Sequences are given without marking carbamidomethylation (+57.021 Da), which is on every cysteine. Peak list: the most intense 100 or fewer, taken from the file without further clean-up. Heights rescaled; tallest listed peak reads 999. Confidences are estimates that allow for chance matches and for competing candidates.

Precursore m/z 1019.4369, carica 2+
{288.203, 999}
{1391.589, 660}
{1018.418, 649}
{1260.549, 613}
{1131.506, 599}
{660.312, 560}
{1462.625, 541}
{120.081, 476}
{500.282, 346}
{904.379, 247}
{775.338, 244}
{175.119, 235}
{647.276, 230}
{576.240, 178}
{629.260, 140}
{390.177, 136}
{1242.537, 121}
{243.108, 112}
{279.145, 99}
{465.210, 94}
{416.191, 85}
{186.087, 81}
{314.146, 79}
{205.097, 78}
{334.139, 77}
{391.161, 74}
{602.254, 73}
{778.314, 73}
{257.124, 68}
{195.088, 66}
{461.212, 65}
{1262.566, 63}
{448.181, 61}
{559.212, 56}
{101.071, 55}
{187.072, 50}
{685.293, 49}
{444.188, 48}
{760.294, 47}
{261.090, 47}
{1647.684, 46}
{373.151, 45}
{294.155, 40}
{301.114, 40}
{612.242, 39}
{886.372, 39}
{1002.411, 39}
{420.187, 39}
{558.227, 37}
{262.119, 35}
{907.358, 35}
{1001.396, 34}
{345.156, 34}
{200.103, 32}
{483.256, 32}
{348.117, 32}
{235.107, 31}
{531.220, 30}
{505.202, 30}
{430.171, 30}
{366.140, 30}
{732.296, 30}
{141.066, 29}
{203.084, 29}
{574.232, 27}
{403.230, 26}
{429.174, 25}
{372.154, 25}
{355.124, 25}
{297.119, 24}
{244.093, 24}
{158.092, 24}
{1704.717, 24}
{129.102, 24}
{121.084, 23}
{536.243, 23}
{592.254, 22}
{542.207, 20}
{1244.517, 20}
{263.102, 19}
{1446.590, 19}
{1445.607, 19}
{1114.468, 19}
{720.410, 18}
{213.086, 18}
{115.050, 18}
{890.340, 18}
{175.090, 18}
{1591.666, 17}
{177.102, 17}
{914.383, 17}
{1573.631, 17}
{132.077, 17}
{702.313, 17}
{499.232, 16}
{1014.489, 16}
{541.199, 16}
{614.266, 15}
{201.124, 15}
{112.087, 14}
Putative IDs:
1. ADFGGQAMELNEDCPDLR, 99%
Formula: C83H128N24O32S2
Theoretical neutral mass: 2036.8568 Da
Cleavages seen: 15 of 17
Protein: Crygmx protein (crygmx, Q5XTN0)
Position in protein: 97-114
Measured neutral mass: 2036.859 Da
Assignments: 175.119 -> y1+ | 288.203 -> y2+ | 403.230 -> y3+ | 500.282 -> y4+ | 660.312 -> y5+ | 775.338 -> y6+ | 904.379 -> y7+ | 1131.506 -> y9+ | 1260.549 -> y10+ | 1391.589 -> y11+ | 1462.625 -> y12+ | 1704.717 -> y15+ | 187.072 -> b2+ | 334.139 -> b3+ | 391.161 -> b4+ | 448.181 -> b5+ | 576.240 -> b6+ | 647.276 -> b7+ | 778.314 -> b8+ | 907.358 -> b9+ | 158.092 -> y1-NH3+ | 483.256 -> y4-NH3+ | 886.372 -> y7-H2O+ | 1001.396 -> y8-NH3+ | 1242.537 -> y10-H2O+ | 1445.607 -> y12-NH3+ | 373.151 -> b4-H2O+ | 430.171 -> b5-H2O+ | 558.227 -> b6-H2O+ | 559.212 -> b6-NH3+ | 629.260 -> b7-H2O+ | 890.340 -> b9-NH3+ | 420.187 -> a5+ | 115.050 -> internal GG | 175.090 -> internal AM-CO | 177.102 -> internal FG-CO | 186.087 -> internal GQ | 200.103 -> internal QA | 203.084 -> internal AM | 205.097 -> internal FG | 213.086 -> internal PD | 235.107 -> internal DF-CO | 243.108 -> internal GGQ | 244.093 -> internal NE | 257.124 -> internal GQA | 261.090 -> internal ME | 262.119 -> internal FGG | 263.102 -> internal DF | 314.146 -> internal GGQA | 390.177 -> internal FGGQ | 101.071 -> Q immonium | 112.087 -> R-NH3 immonium | 120.081 -> F immonium | 121.084 -> F immonium M+1

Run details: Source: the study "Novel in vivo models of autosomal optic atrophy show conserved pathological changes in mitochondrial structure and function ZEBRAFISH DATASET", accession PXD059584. Sample organism: Danio rerio. The sample: material: larval heads. Proteins were subjected to digestion with trypsin. The mass spectrometer was Q Exactive. The peak lists were processed by MaxQuant, which moves fragments of known charge to their 1+ m/z.